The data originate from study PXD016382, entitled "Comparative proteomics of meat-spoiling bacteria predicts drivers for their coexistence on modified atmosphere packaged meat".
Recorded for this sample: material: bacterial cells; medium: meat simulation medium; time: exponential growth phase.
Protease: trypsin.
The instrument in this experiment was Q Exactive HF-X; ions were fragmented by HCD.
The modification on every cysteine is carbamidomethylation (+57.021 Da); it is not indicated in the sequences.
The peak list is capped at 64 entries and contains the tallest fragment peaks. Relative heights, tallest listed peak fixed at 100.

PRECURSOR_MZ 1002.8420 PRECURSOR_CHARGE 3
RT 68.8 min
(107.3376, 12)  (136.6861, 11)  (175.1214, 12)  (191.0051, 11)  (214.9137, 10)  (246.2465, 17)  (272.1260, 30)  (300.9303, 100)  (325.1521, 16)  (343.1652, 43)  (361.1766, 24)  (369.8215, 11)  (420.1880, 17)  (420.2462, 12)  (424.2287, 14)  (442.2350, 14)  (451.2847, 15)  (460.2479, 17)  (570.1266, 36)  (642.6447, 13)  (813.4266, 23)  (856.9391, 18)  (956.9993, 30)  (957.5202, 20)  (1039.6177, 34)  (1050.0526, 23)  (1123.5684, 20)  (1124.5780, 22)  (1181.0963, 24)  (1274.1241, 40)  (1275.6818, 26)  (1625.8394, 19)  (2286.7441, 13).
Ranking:
* STTAVWDFWSLSPESLHQVTILMSDR, very likely, 90%
Modifications: none
Calculated monoisotopic mass: 3005.4593 Da
Bonds covered: 9 of 25
Precursor neutral mass: 3005.504 Da
Order not fixed by the main ion series: S1-A4, S10-L11, P13-D25
Labelled peaks: y1 175.1214 | y14 1625.8394 | y14++ 813.4266 | y15++ 856.9391 | y17++ 956.9993 | y18++ 1050.0526 | y19++ 1123.5684 | y20++ 1181.0963 | y21++ 1274.1241 | b4 361.1766 | b5 460.2479 | b3-H2O 272.1260 | b4-H2O 343.1652 | b5-H2O 442.2350